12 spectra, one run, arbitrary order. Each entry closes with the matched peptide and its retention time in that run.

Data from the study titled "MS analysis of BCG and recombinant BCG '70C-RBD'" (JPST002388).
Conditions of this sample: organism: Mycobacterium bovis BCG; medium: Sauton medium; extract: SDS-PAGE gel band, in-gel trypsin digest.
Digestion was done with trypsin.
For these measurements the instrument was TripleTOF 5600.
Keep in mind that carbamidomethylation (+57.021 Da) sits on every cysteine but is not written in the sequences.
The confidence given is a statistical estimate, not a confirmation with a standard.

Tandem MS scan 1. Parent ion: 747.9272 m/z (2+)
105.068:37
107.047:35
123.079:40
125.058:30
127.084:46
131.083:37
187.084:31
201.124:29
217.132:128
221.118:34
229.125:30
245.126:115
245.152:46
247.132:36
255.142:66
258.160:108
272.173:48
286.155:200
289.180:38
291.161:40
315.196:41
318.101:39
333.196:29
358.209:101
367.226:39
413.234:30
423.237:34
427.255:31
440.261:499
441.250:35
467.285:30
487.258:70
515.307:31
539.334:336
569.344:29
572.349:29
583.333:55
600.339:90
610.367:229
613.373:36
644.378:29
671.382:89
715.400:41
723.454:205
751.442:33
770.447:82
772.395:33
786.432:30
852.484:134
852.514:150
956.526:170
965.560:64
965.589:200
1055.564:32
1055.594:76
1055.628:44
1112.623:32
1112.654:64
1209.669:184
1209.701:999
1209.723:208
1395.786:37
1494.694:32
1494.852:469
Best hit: VWPFLELAVPAPR (confidence 99%)
Explained peaks:
105.068:37 <?>
107.047:35 <?>
123.079:40 <?>
125.058:30 <?>
127.084:46 <?>
131.083:37 <?>
187.084:31 <?>
201.124:29 <?>
217.132:128 <?>
221.118:34 <?>
229.125:30 <?>
245.126:115 <?>
245.152:46 <?>
247.132:36 <?>
255.142:66 <y2-NH3>
258.160:108 <a2>
272.173:48 <y2>
286.155:200 <b2>
289.180:38 <?>
291.161:40 <?>
315.196:41 <?>
318.101:39 <?>
333.196:29 <?>
358.209:101 <?>
367.226:39 <?>
413.234:30 <?>
423.237:34 <y4-NH3>
427.255:31 <int. LELA>
440.261:499 <y4>
441.250:35 <?>
467.285:30 <?>
487.258:70 <int. PFLE>
515.307:31 <?>
539.334:336 <y5>
569.344:29 <?>
572.349:29 <?>
583.333:55 <?>
600.339:90 <int. PFLEL>
610.367:229 <y6>
613.373:36 <?>
644.378:29 <?>
671.382:89 <int. PFLELA>
715.400:41 <?>
723.454:205 <y7>
751.442:33 <?>
770.447:82 <?>
772.395:33 <b6>
786.432:30 <?>
852.484:134 <y8>
852.514:150 <?>
956.526:170 <b8>
965.560:64 <?>
965.589:200 <y9>
1055.564:32 <?>
1055.594:76 <b9>
1055.628:44 <?>
1112.623:32 <?>
1112.654:64 <y10>
1209.669:184 <?>
1209.701:999 <y11>
1209.723:208 <?>
1395.786:37 <y12>
1494.694:32 <?>
1494.852:469 <parent>
Elution time: 26.7 minutes

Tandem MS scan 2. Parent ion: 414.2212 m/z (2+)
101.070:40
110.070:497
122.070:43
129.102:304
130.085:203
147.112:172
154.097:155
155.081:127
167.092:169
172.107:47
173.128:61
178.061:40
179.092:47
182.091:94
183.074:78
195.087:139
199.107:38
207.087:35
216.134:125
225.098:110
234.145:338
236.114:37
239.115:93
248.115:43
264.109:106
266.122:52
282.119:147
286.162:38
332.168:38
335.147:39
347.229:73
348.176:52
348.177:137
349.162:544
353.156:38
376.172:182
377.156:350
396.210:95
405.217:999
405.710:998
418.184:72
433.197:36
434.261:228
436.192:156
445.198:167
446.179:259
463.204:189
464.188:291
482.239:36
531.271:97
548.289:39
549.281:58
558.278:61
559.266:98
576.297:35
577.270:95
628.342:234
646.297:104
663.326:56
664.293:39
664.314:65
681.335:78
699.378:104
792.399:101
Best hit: QAGHSLSK (confidence 99%)
Explained peaks:
101.070:40 <a1>
110.070:497 <Imm-H>
122.070:43 <?>
129.102:304 <y1-H2O>
130.085:203 <y1-NH3>
147.112:172 <y1>
154.097:155 <?>
155.081:127 <?>
167.092:169 <int. GH-CO>
172.107:47 <a2>
173.128:61 <?>
178.061:40 <?>
179.092:47 <?>
182.091:94 <b2-H2O>
183.074:78 <b2-NH3>
195.087:139 <int. GH>
199.107:38 <?>
207.087:35 <int. HS-H2O>
216.134:125 <y2-H2O>
225.098:110 <int. HS>
234.145:338 <y2>
236.114:37 <?>
239.115:93 <b3-H2O>
248.115:43 <?>
264.109:106 <int. GHS-H2O>
266.122:52 <int. AGH>
282.119:147 <int. GHS>
286.162:38 <y5^2+>
332.168:38 <b7-H2O^2+>
335.147:39 <?>
347.229:73 <y3>
348.176:52 <?>
348.177:137 <?>
349.162:544 <?>
353.156:38 <int. AGHS>
376.172:182 <b4-H2O>
377.156:350 <b4-NH3>
396.210:95 <?>
405.217:999 <parent-H2O^2+>
405.710:998 <parent-NH3^2+>
418.184:72 <?>
433.197:36 <?>
434.261:228 <y4>
436.192:156 <?>
445.198:167 <?>
446.179:259 <?>
463.204:189 <b5-H2O>
464.188:291 <b5-NH3>
482.239:36 <?>
531.271:97 <?>
548.289:39 <?>
549.281:58 <?>
558.278:61 <?>
559.266:98 <?>
576.297:35 <?>
577.270:95 <b6-NH3>
628.342:234 <y6>
646.297:104 <?>
663.326:56 <b7-H2O>
664.293:39 <?>
664.314:65 <?>
681.335:78 <b7>
699.378:104 <y7>
792.399:101 <?>
Elution time: 7.0 minutes

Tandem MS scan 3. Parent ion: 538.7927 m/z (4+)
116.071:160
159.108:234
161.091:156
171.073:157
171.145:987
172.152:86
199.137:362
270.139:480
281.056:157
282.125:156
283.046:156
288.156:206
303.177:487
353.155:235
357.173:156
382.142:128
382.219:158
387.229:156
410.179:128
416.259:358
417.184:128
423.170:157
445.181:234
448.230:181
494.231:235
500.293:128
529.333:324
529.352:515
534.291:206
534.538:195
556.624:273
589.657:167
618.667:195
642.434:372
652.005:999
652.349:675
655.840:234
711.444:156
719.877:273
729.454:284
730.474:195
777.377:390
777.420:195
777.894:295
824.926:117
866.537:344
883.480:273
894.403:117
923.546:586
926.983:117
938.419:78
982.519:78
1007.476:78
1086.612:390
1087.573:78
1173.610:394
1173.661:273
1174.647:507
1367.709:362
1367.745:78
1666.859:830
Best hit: VVTSVIDAGHSYGHSLLLAGR (confidence 99%)
Explained peaks:
116.071:160 <?>
159.108:234 <?>
161.091:156 <?>
171.073:157 <?>
171.145:987 <?>
172.152:86 <?>
199.137:362 <?>
270.139:480 <?>
281.056:157 <?>
282.125:156 <?>
283.046:156 <?>
288.156:206 <int. VTS>
303.177:487 <y3>
353.155:235 <int. AGHS>
357.173:156 <int. IDAG>
382.142:128 <?>
382.219:158 <?>
387.229:156 <b4>
410.179:128 <?>
416.259:358 <y4>
417.184:128 <?>
423.170:157 <?>
445.181:234 <int. GHSY>
448.230:181 <?>
494.231:235 <?>
500.293:128 <?>
529.333:324 <?>
529.352:515 <y5>
534.291:206 <parent-H2O^4+>
534.538:195 <parent-NH3^4+>
556.624:273 <?>
589.657:167 <?>
618.667:195 <?>
642.434:372 <y6>
652.005:999 <y19^3+>
652.349:675 <?>
655.840:234 <y12^2+>
711.444:156 <y7-H2O>
719.877:273 <y14^2+>
729.454:284 <y7>
730.474:195 <?>
777.377:390 <?>
777.420:195 <?>
777.894:295 <?>
824.926:117 <y16-H2O^2+>
866.537:344 <y8>
883.480:273 <y17^2+>
894.403:117 <?>
923.546:586 <y9>
926.983:117 <y18^2+>
938.419:78 <?>
982.519:78 <?>
1007.476:78 <?>
1086.612:390 <y10>
1087.573:78 <?>
1173.610:394 <?>
1173.661:273 <?>
1174.647:507 <?>
1367.709:362 <y13>
1367.745:78 <?>
1666.859:830 <y16>
Elution time: 19.6 minutes

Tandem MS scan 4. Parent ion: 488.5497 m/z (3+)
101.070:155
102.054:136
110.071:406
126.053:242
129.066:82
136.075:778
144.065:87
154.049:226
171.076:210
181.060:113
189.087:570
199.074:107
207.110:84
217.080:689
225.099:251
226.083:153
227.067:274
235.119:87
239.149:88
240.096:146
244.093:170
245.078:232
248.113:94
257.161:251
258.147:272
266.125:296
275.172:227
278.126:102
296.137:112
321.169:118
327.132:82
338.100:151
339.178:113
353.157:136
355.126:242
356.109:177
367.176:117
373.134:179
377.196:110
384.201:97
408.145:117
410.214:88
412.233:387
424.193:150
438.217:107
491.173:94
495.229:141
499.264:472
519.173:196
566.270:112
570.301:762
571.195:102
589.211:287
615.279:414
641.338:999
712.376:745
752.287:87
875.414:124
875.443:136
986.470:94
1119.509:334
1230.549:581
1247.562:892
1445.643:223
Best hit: SEQDEYAAASHQK (confidence 99%)
Explained peaks:
101.070:155 <?>
102.054:136 <Imm-E>
110.071:406 <Imm-H>
126.053:242 <?>
129.066:82 <?>
136.075:778 <Imm-Y>
144.065:87 <?>
154.049:226 <?>
171.076:210 <?>
181.060:113 <?>
189.087:570 <a2>
199.074:107 <b2-H2O>
207.110:84 <?>
217.080:689 <b2>
225.099:251 <int. SH>
226.083:153 <?>
227.067:274 <int. DE-H2O>
235.119:87 <?>
239.149:88 <?>
240.096:146 <?>
244.093:170 <int. QD>
245.078:232 <int. DE>
248.113:94 <?>
257.161:251 <y2-H2O>
258.147:272 <y2-NH3>
266.125:296 <int. HQ>
275.172:227 <y2>
278.126:102 <int. ASH-H2O>
296.137:112 <int. ASH>
321.169:118 <y6^2+>
327.132:82 <b3-H2O>
338.100:151 <?>
339.178:113 <?>
353.157:136 <int. SHQ>
355.126:242 <int. EQD-H2O>
356.109:177 <?>
367.176:117 <int. AASH>
373.134:179 <int. EQD>
377.196:110 <?>
384.201:97 <?>
408.145:117 <?>
410.214:88 <?>
412.233:387 <y3>
424.193:150 <int. ASHQ>
438.217:107 <y8^2+>
491.173:94 <?>
495.229:141 <?>
499.264:472 <y4>
519.173:196 <?>
566.270:112 <?>
570.301:762 <y5>
571.195:102 <b5-H2O>
589.211:287 <b5>
615.279:414 <y11-H2O^2+>
641.338:999 <y6>
712.376:745 <y7>
752.287:87 <?>
875.414:124 <?>
875.443:136 <y8>
986.470:94 <y9-H2O>
1119.509:334 <y10>
1230.549:581 <y11-NH3>
1247.562:892 <y11>
1445.643:223 <?>
Elution time: 11.7 minutes

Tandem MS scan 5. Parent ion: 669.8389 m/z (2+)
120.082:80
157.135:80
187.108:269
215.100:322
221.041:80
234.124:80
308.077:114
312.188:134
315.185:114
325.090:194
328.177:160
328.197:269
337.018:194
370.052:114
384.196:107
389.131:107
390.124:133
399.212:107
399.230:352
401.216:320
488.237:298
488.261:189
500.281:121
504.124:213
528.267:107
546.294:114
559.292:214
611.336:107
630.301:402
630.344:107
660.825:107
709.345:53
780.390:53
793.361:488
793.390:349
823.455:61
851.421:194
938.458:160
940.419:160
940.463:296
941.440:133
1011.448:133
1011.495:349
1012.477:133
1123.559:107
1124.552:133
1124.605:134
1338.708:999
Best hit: DVLAFYAASPER (confidence 99%)
Explained peaks:
120.082:80 <Imm-F>
157.135:80 <?>
187.108:269 <a2>
215.100:322 <b2>
221.041:80 <?>
234.124:80 <?>
308.077:114 <?>
312.188:134 <?>
315.185:114 <?>
325.090:194 <?>
328.177:160 <?>
328.197:269 <?>
337.018:194 <?>
370.052:114 <?>
384.196:107 <?>
389.131:107 <?>
390.124:133 <?>
399.212:107 <?>
399.230:352 <b4>
401.216:320 <y3>
488.237:298 <y4>
488.261:189 <?>
500.281:121 <?>
504.124:213 <?>
528.267:107 <?>
546.294:114 <b5>
559.292:214 <y5>
611.336:107 <?>
630.301:402 <?>
630.344:107 <?>
660.825:107 <parent-H2O^2+>
709.345:53 <b6>
780.390:53 <b7>
793.361:488 <?>
793.390:349 <y7>
823.455:61 <?>
851.421:194 <b8>
938.458:160 <b9>
940.419:160 <?>
940.463:296 <y8>
941.440:133 <?>
1011.448:133 <?>
1011.495:349 <y9>
1012.477:133 <?>
1123.559:107 <?>
1124.552:133 <y10>
1124.605:134 <?>
1338.708:999 <?>
Elution time: 21.2 minutes

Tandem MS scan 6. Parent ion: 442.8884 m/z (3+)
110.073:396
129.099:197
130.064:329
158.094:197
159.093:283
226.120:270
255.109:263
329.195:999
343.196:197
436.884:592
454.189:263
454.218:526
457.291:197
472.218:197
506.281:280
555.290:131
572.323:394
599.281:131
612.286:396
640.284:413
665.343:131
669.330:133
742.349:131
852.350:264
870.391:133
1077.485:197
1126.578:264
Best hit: EADRWPDKPGR (confidence 99%)
Explained peaks:
110.073:396 <?>
129.099:197 <?>
130.064:329 <?>
158.094:197 <y1-NH3>
159.093:283 <Imm-W>
226.120:270 <?>
255.109:263 <?>
329.195:999 <y3>
343.196:197 <?>
436.884:592 <?>
454.189:263 <?>
454.218:526 <?>
457.291:197 <y4>
472.218:197 <b4>
506.281:280 <y8^2+>
555.290:131 <y5-NH3>
572.323:394 <y5>
599.281:131 <?>
612.286:396 <?>
640.284:413 <b5-H2O>
665.343:131 <?>
669.330:133 <?>
742.349:131 <?>
852.350:264 <?>
870.391:133 <?>
1077.485:197 <?>
1126.578:264 <y9>
Elution time: 12.7 minutes

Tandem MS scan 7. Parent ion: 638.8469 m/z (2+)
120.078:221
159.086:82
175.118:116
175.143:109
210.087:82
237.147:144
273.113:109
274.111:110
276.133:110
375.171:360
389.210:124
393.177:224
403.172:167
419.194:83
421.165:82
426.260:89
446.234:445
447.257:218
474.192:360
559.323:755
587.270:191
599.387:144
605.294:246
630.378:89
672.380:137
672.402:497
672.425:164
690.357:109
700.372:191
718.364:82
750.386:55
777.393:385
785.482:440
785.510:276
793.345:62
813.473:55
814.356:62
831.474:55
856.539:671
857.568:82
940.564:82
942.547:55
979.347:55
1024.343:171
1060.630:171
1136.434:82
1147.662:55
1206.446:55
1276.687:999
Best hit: ESGFALIIGVDR (confidence 99%)
Explained peaks:
120.078:221 <Imm-F>
159.086:82 <?>
175.118:116 <y1>
175.143:109 <?>
210.087:82 <?>
237.147:144 <?>
273.113:109 <?>
274.111:110 <?>
276.133:110 <int. GFA>
375.171:360 <?>
389.210:124 <y3>
393.177:224 <a4>
403.172:167 <?>
419.194:83 <?>
421.165:82 <b4>
426.260:89 <?>
446.234:445 <y4>
447.257:218 <?>
474.192:360 <b5-H2O>
559.323:755 <y5>
587.270:191 <?>
599.387:144 <?>
605.294:246 <b6>
630.378:89 <?>
672.380:137 <?>
672.402:497 <y6>
672.425:164 <?>
690.357:109 <?>
700.372:191 <b7-H2O>
718.364:82 <b7>
750.386:55 <?>
777.393:385 <?>
785.482:440 <y7>
785.510:276 <?>
793.345:62 <?>
813.473:55 <?>
814.356:62 <?>
831.474:55 <b8>
856.539:671 <y8>
857.568:82 <?>
940.564:82 <?>
942.547:55 <?>
979.347:55 <?>
1024.343:171 <?>
1060.630:171 <y10>
1136.434:82 <?>
1147.662:55 <y11>
1206.446:55 <?>
1276.687:999 <parent>
Elution time: 23.8 minutes

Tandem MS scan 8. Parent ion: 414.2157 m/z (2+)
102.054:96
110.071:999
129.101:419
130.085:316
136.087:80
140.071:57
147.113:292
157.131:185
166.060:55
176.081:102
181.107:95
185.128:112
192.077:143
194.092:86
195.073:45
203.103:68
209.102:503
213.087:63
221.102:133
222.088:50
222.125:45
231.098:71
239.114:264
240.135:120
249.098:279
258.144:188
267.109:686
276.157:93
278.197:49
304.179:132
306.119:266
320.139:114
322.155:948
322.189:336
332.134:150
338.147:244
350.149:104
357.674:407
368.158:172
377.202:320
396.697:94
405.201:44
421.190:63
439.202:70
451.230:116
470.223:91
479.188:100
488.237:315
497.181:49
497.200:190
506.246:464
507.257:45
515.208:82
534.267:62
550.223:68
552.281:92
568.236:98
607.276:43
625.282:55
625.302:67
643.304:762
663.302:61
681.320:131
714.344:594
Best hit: LAHETEK (confidence 99%)
Explained peaks:
102.054:96 <Imm-E>
110.071:999 <Imm-H>
129.101:419 <y1-H2O>
130.085:316 <y1-NH3>
136.087:80 <?>
140.071:57 <?>
147.113:292 <y1>
157.131:185 <a2>
166.060:55 <?>
176.081:102 <?>
181.107:95 <int. AH-CO>
185.128:112 <b2>
192.077:143 <?>
194.092:86 <?>
195.073:45 <?>
203.103:68 <int. ET-CO>
209.102:503 <int. AH>
213.087:63 <int. ET-H2O>
221.102:133 <?>
222.088:50 <?>
222.125:45 <?>
231.098:71 <int. ET>
239.114:264 <int. HE-CO>
240.135:120 <?>
249.098:279 <int. HE-H2O>
258.144:188 <y2-H2O>
267.109:686 <int. HE>
276.157:93 <y2>
278.197:49 <?>
304.179:132 <b3-H2O>
306.119:266 <?>
320.139:114 <?>
322.155:948 <y5^2+>
322.189:336 <b3>
332.134:150 <?>
338.147:244 <int. AHE>
350.149:104 <int. HET-H2O>
357.674:407 <y6^2+>
368.158:172 <int. HET>
377.202:320 <y3>
396.697:94 <?>
405.201:44 <?>
421.190:63 <?>
439.202:70 <?>
451.230:116 <b4>
470.223:91 <?>
479.188:100 <?>
488.237:315 <y4-H2O>
497.181:49 <?>
497.200:190 <int. HETE>
506.246:464 <y4>
507.257:45 <?>
515.208:82 <?>
534.267:62 <b5-H2O>
550.223:68 <?>
552.281:92 <b5>
568.236:98 <?>
607.276:43 <?>
625.282:55 <?>
625.302:67 <y5-H2O>
643.304:762 <y5>
663.302:61 <b6-H2O>
681.320:131 <b6>
714.344:594 <y6>
Elution time: 5.9 minutes

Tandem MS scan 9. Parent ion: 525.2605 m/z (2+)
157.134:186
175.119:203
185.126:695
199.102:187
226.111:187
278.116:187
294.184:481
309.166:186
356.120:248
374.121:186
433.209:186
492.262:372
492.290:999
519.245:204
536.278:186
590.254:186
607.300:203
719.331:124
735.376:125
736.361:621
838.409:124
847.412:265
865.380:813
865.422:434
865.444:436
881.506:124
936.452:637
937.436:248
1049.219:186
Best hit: LAEEDPTFK (confidence 99%)
Explained peaks:
157.134:186 <a2>
175.119:203 <?>
185.126:695 <b2>
199.102:187 <?>
226.111:187 <?>
278.116:187 <?>
294.184:481 <y2>
309.166:186 <?>
356.120:248 <?>
374.121:186 <int. EED>
433.209:186 <y7^2+>
492.262:372 <?>
492.290:999 <y4>
519.245:204 <?>
536.278:186 <?>
590.254:186 <?>
607.300:203 <y5>
719.331:124 <y6-NH3>
735.376:125 <?>
736.361:621 <y6>
838.409:124 <?>
847.412:265 <?>
865.380:813 <y7>
865.422:434 <?>
865.444:436 <?>
881.506:124 <?>
936.452:637 <y8>
937.436:248 <?>
1049.219:186 <?>
Elution time: 15.2 minutes

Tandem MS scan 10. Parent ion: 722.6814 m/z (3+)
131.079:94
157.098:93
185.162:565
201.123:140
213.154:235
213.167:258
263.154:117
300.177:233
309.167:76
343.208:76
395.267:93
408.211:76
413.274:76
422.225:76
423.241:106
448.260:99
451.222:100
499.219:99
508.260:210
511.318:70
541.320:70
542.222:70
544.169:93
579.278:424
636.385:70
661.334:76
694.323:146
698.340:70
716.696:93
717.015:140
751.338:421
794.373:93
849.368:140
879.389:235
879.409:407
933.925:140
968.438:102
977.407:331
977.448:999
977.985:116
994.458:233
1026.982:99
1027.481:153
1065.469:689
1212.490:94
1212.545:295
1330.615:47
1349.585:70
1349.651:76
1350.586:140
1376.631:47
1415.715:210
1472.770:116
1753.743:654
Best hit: IVSLGAFEHFADGAGDAGFER (confidence 99%)
Explained peaks:
131.079:94 <?>
157.098:93 <?>
185.162:565 <a2>
201.123:140 <int. SL>
213.154:235 <?>
213.167:258 <?>
263.154:117 <?>
300.177:233 <?>
309.167:76 <?>
343.208:76 <?>
395.267:93 <b4-H2O>
408.211:76 <?>
413.274:76 <b4>
422.225:76 <?>
423.241:106 <?>
448.260:99 <?>
451.222:100 <y3>
499.219:99 <?>
508.260:210 <y4>
511.318:70 <?>
541.320:70 <?>
542.222:70 <?>
544.169:93 <?>
579.278:424 <y5>
636.385:70 <?>
661.334:76 <?>
694.323:146 <y6>
698.340:70 <?>
716.696:93 <?>
717.015:140 <parent-NH3^3+>
751.338:421 <y7>
794.373:93 <b16^2+>
849.368:140 <?>
879.389:235 <y9>
879.409:407 <?>
933.925:140 <y18^2+>
968.438:102 <y19-H2O^2+>
977.407:331 <y10-NH3>
977.448:999 <y19^2+>
977.985:116 <?>
994.458:233 <?>
1026.982:99 <y20^2+>
1027.481:153 <y20^2+ M+1>
1065.469:689 <y11>
1212.490:94 <?>
1212.545:295 <y12>
1330.615:47 <?>
1349.585:70 <y13>
1349.651:76 <?>
1350.586:140 <?>
1376.631:47 <?>
1415.715:210 <b14>
1472.770:116 <?>
1753.743:654 <y17>
Elution time: 23.7 minutes

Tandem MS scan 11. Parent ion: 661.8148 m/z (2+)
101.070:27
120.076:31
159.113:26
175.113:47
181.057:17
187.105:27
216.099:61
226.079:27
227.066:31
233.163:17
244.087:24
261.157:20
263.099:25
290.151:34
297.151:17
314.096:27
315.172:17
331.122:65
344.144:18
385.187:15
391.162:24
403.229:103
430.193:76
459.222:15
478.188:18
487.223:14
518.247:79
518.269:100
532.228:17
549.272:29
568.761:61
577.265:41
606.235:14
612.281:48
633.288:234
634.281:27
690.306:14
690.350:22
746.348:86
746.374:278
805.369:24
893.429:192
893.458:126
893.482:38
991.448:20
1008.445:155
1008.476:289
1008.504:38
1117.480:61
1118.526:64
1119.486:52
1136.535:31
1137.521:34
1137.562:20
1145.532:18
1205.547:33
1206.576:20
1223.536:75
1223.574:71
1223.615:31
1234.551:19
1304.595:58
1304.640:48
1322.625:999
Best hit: VSQDFLDDLDR (confidence 99%)
Explained peaks:
101.070:27 <Imm-Q>
120.076:31 <?>
159.113:26 <a2>
175.113:47 <?>
181.057:17 <?>
187.105:27 <b2>
216.099:61 <int. SQ>
226.079:27 <?>
227.066:31 <?>
233.163:17 <?>
244.087:24 <?>
261.157:20 <?>
263.099:25 <?>
290.151:34 <y2>
297.151:17 <b3-H2O>
314.096:27 <?>
315.172:17 <b3>
331.122:65 <?>
344.144:18 <int. LDD>
385.187:15 <?>
391.162:24 <int. QDF>
403.229:103 <y3>
430.193:76 <b4>
459.222:15 <?>
478.188:18 <?>
487.223:14 <?>
518.247:79 <y4>
518.269:100 <?>
532.228:17 <?>
549.272:29 <?>
568.761:61 <y9^2+>
577.265:41 <b5>
606.235:14 <?>
612.281:48 <y10^2+>
633.288:234 <y5>
634.281:27 <?>
690.306:14 <?>
690.350:22 <b6>
746.348:86 <?>
746.374:278 <y6>
805.369:24 <b7>
893.429:192 <y7>
893.458:126 <?>
893.482:38 <?>
991.448:20 <y8-NH3>
1008.445:155 <?>
1008.476:289 <y8>
1008.504:38 <?>
1117.480:61 <?>
1118.526:64 <y9-H2O>
1119.486:52 <y9-NH3>
1136.535:31 <y9>
1137.521:34 <?>
1137.562:20 <?>
1145.532:18 <?>
1205.547:33 <y10-H2O>
1206.576:20 <?>
1223.536:75 <y10>
1223.574:71 <?>
1223.615:31 <?>
1234.551:19 <?>
1304.595:58 <?>
1304.640:48 <?>
1322.625:999 <parent>
Elution time: 21.5 minutes

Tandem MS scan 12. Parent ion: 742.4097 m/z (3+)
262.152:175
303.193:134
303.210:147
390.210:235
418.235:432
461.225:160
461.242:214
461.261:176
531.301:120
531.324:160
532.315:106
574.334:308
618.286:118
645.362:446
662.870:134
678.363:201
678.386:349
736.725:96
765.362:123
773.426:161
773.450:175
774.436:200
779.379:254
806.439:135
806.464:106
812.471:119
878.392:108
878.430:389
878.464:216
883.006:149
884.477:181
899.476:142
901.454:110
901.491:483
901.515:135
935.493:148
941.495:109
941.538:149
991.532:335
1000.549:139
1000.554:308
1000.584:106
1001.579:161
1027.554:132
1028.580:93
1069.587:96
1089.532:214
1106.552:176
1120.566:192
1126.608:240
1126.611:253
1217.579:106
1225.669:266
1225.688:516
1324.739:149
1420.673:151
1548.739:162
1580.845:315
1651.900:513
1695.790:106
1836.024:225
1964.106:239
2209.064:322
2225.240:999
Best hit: VAFGRPLAEQGVVQQAIAQSR (confidence 99%)
Explained peaks:
262.152:175 <y2>
303.193:134 <?>
303.210:147 <?>
390.210:235 <y3>
418.235:432 <?>
461.225:160 <?>
461.242:214 <y4>
461.261:176 <?>
531.301:120 <b5>
531.324:160 <?>
532.315:106 <?>
574.334:308 <y5>
618.286:118 <?>
645.362:446 <y6>
662.870:134 <b13^2+>
678.363:201 <?>
678.386:349 <?>
736.725:96 <parent-NH3^3+>
765.362:123 <?>
773.426:161 <y7>
773.450:175 <?>
774.436:200 <?>
779.379:254 <?>
806.439:135 <?>
806.464:106 <?>
812.471:119 <b8>
878.392:108 <?>
878.430:389 <?>
878.464:216 <?>
883.006:149 <b17^2+>
884.477:181 <?>
899.476:142 <?>
901.454:110 <?>
901.491:483 <y8>
901.515:135 <?>
935.493:148 <?>
941.495:109 <?>
941.538:149 <b9>
991.532:335 <?>
1000.549:139 <?>
1000.554:308 <y9>
1000.584:106 <?>
1001.579:161 <?>
1027.554:132 <?>
1028.580:93 <?>
1069.587:96 <b10>
1089.532:214 <?>
1106.552:176 <?>
1120.566:192 <?>
1126.608:240 <b11>
1126.611:253 <?>
1217.579:106 <?>
1225.669:266 <b12>
1225.688:516 <?>
1324.739:149 <b13>
1420.673:151 <?>
1548.739:162 <?>
1580.845:315 <b15>
1651.900:513 <b16>
1695.790:106 <?>
1836.024:225 <b18>
1964.106:239 <b19>
2209.064:322 <?>
2225.240:999 <?>
Elution time: 20.3 minutes